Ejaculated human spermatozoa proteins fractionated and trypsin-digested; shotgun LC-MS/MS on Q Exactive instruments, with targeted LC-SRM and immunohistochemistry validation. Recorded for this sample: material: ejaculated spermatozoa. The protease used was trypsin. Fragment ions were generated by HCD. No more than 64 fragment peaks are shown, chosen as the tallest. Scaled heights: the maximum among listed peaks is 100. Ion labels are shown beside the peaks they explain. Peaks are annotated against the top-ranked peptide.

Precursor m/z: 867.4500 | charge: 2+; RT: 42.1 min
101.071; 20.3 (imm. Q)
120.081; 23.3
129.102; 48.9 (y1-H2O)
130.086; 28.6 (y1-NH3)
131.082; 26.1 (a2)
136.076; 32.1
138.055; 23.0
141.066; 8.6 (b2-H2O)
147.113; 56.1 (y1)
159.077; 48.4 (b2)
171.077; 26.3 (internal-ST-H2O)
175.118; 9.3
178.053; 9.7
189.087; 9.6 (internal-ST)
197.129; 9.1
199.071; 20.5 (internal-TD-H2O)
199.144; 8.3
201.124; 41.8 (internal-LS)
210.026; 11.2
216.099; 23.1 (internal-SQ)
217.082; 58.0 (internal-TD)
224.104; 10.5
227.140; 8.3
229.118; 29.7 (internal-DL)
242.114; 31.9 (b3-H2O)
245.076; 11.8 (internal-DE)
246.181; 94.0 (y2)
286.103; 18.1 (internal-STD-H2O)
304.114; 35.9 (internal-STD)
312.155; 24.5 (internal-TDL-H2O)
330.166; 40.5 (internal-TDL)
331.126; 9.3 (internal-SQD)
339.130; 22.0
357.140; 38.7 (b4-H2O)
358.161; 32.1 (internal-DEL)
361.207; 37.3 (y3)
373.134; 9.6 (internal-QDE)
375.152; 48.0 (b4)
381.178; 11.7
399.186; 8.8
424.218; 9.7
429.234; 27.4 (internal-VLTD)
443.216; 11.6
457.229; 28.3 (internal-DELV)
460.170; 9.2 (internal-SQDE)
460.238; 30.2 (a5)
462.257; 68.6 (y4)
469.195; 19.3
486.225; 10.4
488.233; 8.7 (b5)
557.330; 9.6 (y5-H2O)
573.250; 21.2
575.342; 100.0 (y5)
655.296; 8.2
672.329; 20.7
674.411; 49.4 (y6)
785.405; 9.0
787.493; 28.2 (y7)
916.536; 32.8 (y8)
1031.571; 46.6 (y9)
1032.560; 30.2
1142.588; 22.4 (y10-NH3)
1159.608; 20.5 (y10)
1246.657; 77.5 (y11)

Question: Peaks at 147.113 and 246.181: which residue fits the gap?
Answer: Peak-to-peak difference 99.068; matches valine (V), residue mass 99.068.

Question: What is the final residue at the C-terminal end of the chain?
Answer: K, that is, lysine.

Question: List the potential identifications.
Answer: ASTDLSQDELVLTDVK (90%)

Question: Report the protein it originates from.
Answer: Cilia- and flagella-associated protein 43 (CFAP43, Q8NDM7), residues 767 to 782.

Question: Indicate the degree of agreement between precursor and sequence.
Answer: That is an error of +7.1 ppm, since the calculated m/z is 867.4438.

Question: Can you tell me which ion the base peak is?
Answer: Peak m/z 575.342 -> y5: the last 5 residues (LTDVK), charge 1+.

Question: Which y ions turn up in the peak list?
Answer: y1, y2, y3, y4, y5, y6, y7, y8, y9, y10 and y11.